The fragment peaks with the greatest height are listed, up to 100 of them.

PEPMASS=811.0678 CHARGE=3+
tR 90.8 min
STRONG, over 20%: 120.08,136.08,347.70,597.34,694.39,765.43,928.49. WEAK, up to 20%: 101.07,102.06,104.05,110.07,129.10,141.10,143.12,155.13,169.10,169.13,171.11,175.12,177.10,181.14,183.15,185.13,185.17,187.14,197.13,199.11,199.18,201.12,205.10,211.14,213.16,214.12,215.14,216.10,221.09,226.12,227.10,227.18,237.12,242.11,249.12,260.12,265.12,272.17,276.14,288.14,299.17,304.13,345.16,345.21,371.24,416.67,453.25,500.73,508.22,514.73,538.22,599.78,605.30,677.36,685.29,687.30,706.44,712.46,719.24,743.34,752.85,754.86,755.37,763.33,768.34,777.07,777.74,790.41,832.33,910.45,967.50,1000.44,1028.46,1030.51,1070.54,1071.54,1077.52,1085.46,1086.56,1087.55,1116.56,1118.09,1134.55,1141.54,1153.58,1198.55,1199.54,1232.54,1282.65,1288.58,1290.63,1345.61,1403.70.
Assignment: LN(+0.98)DGHFM(+15.99)PVLGFGTYAPPEVPR (0.95)
PTMs: deamidation on N2 and oxidation on M7
Theoretical neutral mass: 2430.1678 Da
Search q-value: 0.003
Measured neutral mass: 2430.182 Da
Residues the ladder does not order: L1-H5, P8-V9, G13-T14, P18-E19
Peak identities: 694.39 -> y6; 136.08 -> imm Y; 347.70 -> y6++; 120.08 -> imm F; 765.43 -> y7; 928.49 -> y8; 597.34 -> y5; 832.33 -> b7; 169.13 -> internal PV-CO; 1028.46 -> b9; 1086.56 -> y10; 299.17 -> y5++; 1141.54 -> b10; 371.24 -> y3; 110.07 -> imm H; 272.17 -> y2; 205.10 -> internal GF; 171.11 -> internal LG; 743.34 -> b14-H2O++; 1199.54 -> b11 isotope; 213.16 -> internal VL; 1290.63 -> y12; 177.10 -> internal GF-CO; 227.10 -> internal PE; 1198.55 -> b11; 1403.70 -> y13; 185.17 -> internal VL-CO; 514.73 -> b9++; 201.12 -> a2; 197.13 -> internal PV; 1345.61 -> b12; 768.34 -> b7-CH4SO; 199.11 -> internal PE-CO; 599.78 -> b11++; 143.12 -> internal LG-CO; 677.36 -> y6-NH3; 265.12 -> internal TY; 169.10 -> internal AP; 685.29 -> b6; 175.12 -> y1; 102.06 -> imm E; 141.10 -> internal AP-CO; 104.05 -> imm M; 538.22 -> b5; 237.12 -> internal TY-CO; 416.67 -> b7++

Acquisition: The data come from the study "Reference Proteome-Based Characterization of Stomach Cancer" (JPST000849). The analysed material came from Homo sapiens. The sample: strain: SNU-16; material: cells; health: stomach cancer; fraction: fraction 6. Cleaved with trypsin. Data were collected with HCD fragmentation on Q Exactive.